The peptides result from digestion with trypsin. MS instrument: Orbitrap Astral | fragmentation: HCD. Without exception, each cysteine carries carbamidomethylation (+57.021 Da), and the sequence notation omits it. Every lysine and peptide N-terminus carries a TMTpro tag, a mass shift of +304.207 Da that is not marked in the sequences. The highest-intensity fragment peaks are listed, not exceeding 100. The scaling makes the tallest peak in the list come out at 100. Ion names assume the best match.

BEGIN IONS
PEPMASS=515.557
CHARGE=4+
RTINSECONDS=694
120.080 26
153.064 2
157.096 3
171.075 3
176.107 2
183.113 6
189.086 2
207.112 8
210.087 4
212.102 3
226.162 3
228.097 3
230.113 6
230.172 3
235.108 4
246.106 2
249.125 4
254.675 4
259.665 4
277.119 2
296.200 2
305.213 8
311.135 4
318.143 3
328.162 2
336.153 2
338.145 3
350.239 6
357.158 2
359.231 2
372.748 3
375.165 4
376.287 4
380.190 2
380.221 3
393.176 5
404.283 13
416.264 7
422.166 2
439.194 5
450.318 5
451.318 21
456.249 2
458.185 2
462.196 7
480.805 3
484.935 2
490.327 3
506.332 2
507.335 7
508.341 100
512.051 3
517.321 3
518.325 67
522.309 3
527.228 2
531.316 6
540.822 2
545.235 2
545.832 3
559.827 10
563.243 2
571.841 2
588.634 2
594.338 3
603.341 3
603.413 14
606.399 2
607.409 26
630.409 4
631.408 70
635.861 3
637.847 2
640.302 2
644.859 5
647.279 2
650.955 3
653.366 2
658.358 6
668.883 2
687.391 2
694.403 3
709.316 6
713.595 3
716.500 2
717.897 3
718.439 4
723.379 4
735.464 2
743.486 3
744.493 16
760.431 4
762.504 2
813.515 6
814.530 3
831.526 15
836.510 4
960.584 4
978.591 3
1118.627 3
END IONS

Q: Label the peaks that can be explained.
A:
ion	m/z
Imm-F	120.080
int(VG)	157.096
int(ST-H2O)	171.075
int(ST)	189.086
int(SF-CO)	207.112
int(TQ-H2O)	212.102
y1^2+	226.162
int(TGS-H2O)	228.097
int(TQ)	230.113
int(SF)	235.108
int(TGS)	246.106
int(FT)	249.125
y2^2+	254.675
whole tag	305.213
int(SFT-H2O)	318.143
int(SFT)	336.153
a1	376.287
int(SFTG)	393.176
b1	404.283
y1	451.318
a2	490.327
y2	508.341
b2	518.325
a3	603.413
y3	607.409
b3	631.408
y10^2+	658.358
a4	716.500
y4-NH3	718.439
y4	735.464
b4	744.493
b5-H2O	813.515
b5	831.526
y5	836.510
b6-H2O	960.584
b6	978.591

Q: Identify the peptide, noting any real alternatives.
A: VNLLSFTGSTQVGK
Est. probability: 99%
Competing matches: none in contention

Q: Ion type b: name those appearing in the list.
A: b1, b2, b3, b4, b5 and b6.

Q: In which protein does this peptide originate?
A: Alpha-aminoadipic semialdehyde dehydrogenase (ALDH7A1, P49419), residues 267 to 280.

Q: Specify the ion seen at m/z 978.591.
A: The identity of the m/z 978.591 peak is b6: the first 6 residues (VNLLSF), charge 1+.